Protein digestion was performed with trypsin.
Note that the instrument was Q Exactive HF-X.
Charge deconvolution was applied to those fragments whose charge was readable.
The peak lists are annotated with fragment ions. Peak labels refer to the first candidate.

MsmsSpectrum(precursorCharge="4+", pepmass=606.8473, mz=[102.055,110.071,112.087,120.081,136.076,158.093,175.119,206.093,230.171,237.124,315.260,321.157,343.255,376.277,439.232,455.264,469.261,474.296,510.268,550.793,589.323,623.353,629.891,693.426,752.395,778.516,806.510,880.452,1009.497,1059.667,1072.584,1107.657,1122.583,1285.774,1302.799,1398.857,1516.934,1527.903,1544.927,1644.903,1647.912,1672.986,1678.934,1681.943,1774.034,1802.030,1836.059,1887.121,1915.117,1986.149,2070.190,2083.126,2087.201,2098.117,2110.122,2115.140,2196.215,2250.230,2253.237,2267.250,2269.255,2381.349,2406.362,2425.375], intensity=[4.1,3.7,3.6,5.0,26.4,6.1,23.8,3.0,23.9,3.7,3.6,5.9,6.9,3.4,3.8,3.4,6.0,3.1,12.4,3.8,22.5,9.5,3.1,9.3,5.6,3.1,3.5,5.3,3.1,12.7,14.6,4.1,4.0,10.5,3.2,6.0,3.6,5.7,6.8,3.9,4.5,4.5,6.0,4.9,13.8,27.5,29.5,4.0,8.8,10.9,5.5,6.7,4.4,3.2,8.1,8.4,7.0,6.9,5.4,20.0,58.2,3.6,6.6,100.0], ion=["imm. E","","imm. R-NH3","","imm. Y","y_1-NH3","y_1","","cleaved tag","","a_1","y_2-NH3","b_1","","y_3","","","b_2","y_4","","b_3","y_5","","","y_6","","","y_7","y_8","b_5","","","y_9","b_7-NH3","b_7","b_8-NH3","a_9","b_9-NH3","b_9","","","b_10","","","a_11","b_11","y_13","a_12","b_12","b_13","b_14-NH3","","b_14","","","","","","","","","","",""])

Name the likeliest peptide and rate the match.
(+229.16)-LMDIK(+229.16)SRLEQEIATYR, probability 99%

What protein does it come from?
Keratin, type I cytoskeletal 19 (KRT19, P08727), residues 366 to 381.

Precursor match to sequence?
The m/z should be 606.8476 in theory, so the error is -0.5 ppm.

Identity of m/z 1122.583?
That's y_9 at m/z 1122.583, in other words the last 9 residues (LEQEIATYR), charge 1+.